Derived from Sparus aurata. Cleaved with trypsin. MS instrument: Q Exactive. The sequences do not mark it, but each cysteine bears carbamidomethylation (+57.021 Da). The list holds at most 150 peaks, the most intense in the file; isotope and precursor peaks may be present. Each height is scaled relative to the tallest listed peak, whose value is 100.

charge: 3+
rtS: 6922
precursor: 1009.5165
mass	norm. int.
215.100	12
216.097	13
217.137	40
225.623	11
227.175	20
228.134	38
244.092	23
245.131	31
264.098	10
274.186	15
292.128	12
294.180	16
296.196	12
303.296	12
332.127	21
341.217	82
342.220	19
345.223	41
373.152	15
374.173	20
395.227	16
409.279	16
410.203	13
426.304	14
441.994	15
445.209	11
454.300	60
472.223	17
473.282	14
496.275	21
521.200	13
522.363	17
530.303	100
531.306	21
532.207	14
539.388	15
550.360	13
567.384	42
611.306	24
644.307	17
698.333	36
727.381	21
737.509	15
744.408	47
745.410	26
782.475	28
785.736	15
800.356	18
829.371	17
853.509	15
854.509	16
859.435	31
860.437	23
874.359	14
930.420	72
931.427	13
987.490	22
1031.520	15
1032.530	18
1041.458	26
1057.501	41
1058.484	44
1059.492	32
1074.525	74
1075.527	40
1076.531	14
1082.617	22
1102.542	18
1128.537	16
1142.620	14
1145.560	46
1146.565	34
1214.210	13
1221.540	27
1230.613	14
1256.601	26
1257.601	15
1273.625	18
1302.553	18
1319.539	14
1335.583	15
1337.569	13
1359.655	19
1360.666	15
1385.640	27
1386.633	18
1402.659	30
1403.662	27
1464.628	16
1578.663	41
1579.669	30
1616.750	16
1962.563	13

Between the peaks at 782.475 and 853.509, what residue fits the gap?
The match is alanine (A): gap 71.034, residue mass 71.037.

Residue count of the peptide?
29 amino acid residues.

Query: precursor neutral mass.
With 1.00728 as the proton mass, (m/z − 1.00728) × 3 = 3025.528 Da.

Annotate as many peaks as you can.
mz,ion
274.186,y2+
345.223,y3+
473.282,y4+
530.303,y5+
744.408,y7+
859.435,y8+
987.490,y9+
1074.525,y10+
1145.560,y11+
1273.625,y12+
1402.659,y13+
227.175,b2+
341.217,b3+
454.300,b4+
567.384,b5+
782.475,b7+
853.509,b8+
1082.617,b10+
727.381,y7-NH3+
1057.501,y10-NH3+
1128.537,y11-NH3+
1256.601,y12-NH3+
1385.640,y13-NH3+
550.360,b5-NH3+
426.304,a4+
539.388,a5+
216.097,internal SQ
228.134,internal LN
244.092,internal QD
373.152,internal SGPM
342.220,b3+ M+1
531.306,y5+ M+1
745.410,y7+ M+1
854.509,b8+ M+1
860.437,y8+ M+1
1075.527,y10+ M+1
1076.531,y10+ M+2
1146.565,y11+ M+1
1257.601,y12-NH3+ M+1
1386.633,y13-NH3+ M+1
1403.662,y13+ M+1

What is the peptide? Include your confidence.
LLNLLSQAQTASGPMVEQASQDGR(cit)GQAVR (probable, 90%)

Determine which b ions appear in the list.
b2, b3, b4, b5, b7, b8 and b10.

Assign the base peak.
The peak at m/z 530.303 comes from y5+, that is, the last 5 residues (GQAVR), charge 1+.